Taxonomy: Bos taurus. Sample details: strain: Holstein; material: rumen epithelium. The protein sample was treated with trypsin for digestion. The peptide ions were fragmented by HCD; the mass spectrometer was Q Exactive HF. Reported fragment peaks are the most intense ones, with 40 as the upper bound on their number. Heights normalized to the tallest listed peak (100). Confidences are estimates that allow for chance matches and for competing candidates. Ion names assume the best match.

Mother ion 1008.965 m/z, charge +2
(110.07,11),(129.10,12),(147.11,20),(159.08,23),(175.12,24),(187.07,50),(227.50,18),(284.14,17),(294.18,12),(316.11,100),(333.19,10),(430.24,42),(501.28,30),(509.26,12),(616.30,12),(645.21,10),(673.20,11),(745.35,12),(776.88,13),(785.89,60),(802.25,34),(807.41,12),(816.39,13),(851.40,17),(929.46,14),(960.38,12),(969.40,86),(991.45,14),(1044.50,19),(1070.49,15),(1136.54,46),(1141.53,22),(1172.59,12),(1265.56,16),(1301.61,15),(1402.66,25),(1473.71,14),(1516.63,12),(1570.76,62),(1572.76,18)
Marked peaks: 147.11 is y1, 333.19 is y2, 430.24 is y3, 501.28 is y4, 616.30 is y5, 745.35 is y6, 816.39 is y7, 929.46 is y8, 1044.50 is y9, 1172.59 is y10, 1301.61 is y11, 1402.66 is y12, 1473.71 is y13, 1570.76 is y14, 785.89 is y14++, 851.40 is y15++, 187.07 is b2, 316.11 is b3, 1516.63 is b14, 129.10 is y1-H2O, 776.88 is y14-H2O++, 159.08 is a2, 284.14 is int PW
Possible peptides:
  DAEMPATEKDLAEDAPWK	0.99
Formula: C87H133N21O32S
Calculated monoisotopic mass: 2015.9146 Da
Bond coverage: 16 of 17
Precursor neutral mass: 2015.915 Da
Stretches of unproven order: D1-A2